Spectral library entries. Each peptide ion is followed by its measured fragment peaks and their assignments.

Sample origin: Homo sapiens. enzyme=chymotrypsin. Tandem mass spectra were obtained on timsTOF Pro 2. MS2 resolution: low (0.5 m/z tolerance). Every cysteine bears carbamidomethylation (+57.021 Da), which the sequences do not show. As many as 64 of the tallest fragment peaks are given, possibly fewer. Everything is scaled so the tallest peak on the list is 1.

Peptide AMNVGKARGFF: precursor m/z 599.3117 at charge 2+
```
199.2   0.020
246.1   0.033
317.2   0.304 b3
319.2   0.021
363.7   0.020
388.2   0.091 a4
391.7   0.089 y7++
399.7   0.022
416.2   0.023 b4
416.8   0.021
424.8   0.049
432.3   0.026
441.3   0.069 y8++
446.3   0.025
476.3   0.036
477.9   0.034
489.8   0.080
490.3   0.061
498.3   0.233 y9++
498.8   0.207
499.3   0.023
502.8   0.043
509.3   0.024 y4-NH3
516.8   0.037
517.3   0.072
525.8   0.042
526.3   0.092 y4
532.3   0.021
543.3   0.022
555.3   0.030
555.8   0.033
563.8   0.169 y10++
564.3   0.050
564.8   0.049
568.8   0.030
569.3   0.052
581.8   0.064
590.3   0.039 p-H2O++
590.8   0.085
591.3   0.052
617.4   0.043
680.1   0.020
703.4   0.022
725.4   0.193 y6
726.4   0.056 y6 M+1
758.4   0.022
765.4   0.035 y7-NH3
782.4   1.000 y7
783.4   0.468 y7 M+1
784.4   0.081
792.4   0.027
813.4   0.020
840.7   0.021
841.8   0.021
879.5   0.030
881.5   0.285 y8
882.5   0.189 y8 M+1
889.2   0.025
974.5   0.028
978.5   0.078 y9-NH3
979.5   0.034 y9-NH3 M+1
995.5   0.269 y9
996.5   0.242
1007.5   0.034
```
Match probability: 0.99